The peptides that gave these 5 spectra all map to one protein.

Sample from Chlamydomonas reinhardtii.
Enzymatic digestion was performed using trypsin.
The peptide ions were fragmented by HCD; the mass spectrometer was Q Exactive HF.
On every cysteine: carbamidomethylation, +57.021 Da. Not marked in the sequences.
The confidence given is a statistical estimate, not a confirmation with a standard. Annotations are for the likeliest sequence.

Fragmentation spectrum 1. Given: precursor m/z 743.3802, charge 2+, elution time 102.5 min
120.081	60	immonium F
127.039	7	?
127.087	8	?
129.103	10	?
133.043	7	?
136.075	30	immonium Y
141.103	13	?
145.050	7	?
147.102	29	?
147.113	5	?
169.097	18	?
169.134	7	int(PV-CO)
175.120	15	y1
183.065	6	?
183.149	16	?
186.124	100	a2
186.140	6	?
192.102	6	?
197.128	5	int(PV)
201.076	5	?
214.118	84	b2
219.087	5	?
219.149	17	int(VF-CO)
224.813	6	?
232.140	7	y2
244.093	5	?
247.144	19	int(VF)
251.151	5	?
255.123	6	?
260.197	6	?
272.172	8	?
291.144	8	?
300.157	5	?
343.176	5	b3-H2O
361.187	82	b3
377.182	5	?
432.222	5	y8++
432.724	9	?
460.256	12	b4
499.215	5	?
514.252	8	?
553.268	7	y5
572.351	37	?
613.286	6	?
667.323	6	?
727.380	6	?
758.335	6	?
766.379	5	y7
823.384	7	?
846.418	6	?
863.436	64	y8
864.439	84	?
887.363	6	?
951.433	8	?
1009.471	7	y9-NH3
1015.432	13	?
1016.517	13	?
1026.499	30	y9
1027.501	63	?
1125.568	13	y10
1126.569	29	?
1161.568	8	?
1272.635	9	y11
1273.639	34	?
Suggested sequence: NVFVYPVNSYAGR (confidence 99%)

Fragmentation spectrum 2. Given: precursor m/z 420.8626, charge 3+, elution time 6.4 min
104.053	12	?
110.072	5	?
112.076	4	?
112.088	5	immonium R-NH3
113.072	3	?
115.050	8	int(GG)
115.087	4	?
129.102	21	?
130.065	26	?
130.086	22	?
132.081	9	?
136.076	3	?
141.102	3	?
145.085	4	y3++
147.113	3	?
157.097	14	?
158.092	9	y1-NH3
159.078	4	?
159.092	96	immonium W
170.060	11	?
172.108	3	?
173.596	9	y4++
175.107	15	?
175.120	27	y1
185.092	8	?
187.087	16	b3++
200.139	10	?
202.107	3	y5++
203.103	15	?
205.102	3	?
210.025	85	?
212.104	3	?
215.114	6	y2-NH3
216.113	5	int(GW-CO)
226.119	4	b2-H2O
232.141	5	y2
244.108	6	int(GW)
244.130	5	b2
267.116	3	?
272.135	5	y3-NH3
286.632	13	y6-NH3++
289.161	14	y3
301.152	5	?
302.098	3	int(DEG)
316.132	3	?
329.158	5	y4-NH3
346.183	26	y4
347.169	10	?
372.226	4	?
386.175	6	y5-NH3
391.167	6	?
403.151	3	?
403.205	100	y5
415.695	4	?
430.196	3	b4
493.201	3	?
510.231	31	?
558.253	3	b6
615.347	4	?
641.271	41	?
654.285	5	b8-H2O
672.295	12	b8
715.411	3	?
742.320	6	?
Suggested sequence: KDEGAGGGWGGGGR (confidence 99%)

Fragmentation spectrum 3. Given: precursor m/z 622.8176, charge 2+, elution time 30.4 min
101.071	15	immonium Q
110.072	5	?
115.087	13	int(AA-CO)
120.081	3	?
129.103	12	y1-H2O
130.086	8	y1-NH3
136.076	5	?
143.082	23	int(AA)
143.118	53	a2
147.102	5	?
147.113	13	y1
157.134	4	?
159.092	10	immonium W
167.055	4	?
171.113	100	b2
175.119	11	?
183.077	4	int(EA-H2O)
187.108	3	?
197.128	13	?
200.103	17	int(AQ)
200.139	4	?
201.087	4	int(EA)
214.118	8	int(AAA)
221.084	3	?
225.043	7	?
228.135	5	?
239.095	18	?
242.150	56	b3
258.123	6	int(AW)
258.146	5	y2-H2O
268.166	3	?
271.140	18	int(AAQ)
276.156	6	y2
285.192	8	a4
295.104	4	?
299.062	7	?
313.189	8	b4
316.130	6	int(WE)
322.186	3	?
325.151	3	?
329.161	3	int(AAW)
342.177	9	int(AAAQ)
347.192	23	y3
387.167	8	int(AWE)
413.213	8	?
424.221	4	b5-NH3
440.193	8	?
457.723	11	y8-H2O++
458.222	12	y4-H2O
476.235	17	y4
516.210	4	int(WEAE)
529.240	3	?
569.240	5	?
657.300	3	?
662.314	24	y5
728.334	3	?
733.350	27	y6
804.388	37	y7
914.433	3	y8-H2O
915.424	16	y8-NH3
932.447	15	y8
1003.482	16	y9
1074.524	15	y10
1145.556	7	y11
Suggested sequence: VAAAQAAWEAEK (confidence 99%)

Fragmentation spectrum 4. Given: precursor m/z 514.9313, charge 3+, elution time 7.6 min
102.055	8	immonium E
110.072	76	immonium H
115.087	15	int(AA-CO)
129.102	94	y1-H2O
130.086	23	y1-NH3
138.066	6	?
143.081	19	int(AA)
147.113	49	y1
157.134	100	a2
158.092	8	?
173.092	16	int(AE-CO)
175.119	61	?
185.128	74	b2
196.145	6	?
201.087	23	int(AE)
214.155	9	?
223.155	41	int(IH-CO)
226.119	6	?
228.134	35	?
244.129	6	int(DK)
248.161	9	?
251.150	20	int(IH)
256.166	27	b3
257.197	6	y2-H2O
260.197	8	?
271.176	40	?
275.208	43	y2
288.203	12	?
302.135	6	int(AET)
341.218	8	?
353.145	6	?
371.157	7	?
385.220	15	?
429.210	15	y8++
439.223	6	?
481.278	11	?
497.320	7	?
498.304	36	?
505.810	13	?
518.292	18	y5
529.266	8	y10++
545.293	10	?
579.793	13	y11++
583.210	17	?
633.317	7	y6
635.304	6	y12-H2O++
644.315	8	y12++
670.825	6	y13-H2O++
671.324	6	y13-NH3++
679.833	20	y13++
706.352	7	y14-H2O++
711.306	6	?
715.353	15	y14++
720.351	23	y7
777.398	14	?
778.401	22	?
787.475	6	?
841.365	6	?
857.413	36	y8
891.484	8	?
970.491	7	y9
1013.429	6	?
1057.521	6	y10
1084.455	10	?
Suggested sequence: LAAETSIHSDAGDKK (confidence 99%)

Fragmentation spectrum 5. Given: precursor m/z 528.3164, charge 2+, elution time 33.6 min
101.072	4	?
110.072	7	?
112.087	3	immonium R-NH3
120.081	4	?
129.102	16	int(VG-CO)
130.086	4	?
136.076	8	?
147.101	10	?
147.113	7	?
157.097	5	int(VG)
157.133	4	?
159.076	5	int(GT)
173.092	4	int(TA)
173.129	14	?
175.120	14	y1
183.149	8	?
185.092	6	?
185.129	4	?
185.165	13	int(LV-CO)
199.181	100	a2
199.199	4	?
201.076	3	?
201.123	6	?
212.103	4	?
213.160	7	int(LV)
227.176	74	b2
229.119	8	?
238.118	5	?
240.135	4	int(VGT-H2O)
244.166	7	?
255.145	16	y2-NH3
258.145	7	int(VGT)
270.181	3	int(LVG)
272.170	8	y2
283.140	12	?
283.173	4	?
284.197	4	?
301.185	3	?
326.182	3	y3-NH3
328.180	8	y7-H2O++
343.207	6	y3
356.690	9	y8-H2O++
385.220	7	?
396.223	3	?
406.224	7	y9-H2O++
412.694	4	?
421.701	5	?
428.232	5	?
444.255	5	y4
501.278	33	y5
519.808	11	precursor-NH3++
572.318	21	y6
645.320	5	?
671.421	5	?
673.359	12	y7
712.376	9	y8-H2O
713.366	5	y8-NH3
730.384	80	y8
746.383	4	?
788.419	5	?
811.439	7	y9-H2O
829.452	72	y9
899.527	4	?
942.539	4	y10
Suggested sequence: LLVGTAGTAPR (confidence 99%)

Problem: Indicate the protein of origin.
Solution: adenylate kinase (CHLRE_06g249900v5, A8HYW3).

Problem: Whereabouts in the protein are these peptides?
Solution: NVFVYPVNSYAGR (7-19), LLVGTAGTAPR (405-415), KDEGAGGGWGGGGR (636-649), LAAETSIHSDAGDKK (813-827), VAAAQAAWEAEK (891-902).

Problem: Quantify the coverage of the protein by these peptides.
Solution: The peptides include 65 of the 1264 residues of the protein (5%).